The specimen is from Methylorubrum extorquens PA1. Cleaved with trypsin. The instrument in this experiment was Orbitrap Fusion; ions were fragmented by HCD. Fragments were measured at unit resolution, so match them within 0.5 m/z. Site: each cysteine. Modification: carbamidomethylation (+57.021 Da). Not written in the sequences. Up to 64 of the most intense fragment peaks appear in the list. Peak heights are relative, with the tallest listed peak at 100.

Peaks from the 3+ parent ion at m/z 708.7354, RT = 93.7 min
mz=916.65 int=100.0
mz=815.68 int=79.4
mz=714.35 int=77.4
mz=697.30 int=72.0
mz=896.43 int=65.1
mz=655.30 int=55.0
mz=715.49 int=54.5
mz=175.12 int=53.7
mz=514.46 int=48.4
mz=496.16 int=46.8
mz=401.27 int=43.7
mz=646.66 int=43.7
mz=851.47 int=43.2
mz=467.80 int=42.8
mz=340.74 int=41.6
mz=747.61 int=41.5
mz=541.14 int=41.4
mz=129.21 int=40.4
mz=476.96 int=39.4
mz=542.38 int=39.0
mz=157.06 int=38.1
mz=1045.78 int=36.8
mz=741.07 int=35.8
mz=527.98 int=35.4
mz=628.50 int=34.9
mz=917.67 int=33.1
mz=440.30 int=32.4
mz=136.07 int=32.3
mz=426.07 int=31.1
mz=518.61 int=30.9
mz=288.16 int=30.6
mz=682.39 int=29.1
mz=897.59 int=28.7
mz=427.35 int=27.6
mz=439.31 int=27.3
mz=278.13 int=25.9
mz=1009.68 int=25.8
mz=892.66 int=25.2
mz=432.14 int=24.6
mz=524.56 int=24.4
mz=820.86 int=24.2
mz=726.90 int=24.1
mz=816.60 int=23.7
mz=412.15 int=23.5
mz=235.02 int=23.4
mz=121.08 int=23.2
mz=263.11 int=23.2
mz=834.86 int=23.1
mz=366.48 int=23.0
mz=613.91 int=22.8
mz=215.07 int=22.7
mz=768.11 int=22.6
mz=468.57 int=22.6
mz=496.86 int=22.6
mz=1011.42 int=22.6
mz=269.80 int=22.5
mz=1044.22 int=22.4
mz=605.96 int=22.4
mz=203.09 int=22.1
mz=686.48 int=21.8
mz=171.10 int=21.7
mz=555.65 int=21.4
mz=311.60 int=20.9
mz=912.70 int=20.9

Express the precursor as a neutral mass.
A neutral mass of 2123.184 Da follows from (m/z − 1.00728) × 3.

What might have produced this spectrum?
- LPIDTDPVTGAQTTSILLLR - 99%

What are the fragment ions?
157.06 → y1-H2O
175.12 → y1
288.16 → y2
401.27 → y3
439.31 → b4
514.46 → y4
541.14 → b11^2
655.30 → b6 or b13^2
714.35 → y6
815.68 → y7
816.60 → y7+i
851.47 → b8
916.65 → y8
917.67 → y8+i
1009.68 → b10

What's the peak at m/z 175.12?
m/z 175.12 represents y1, namely the last residue (R), charge 1+.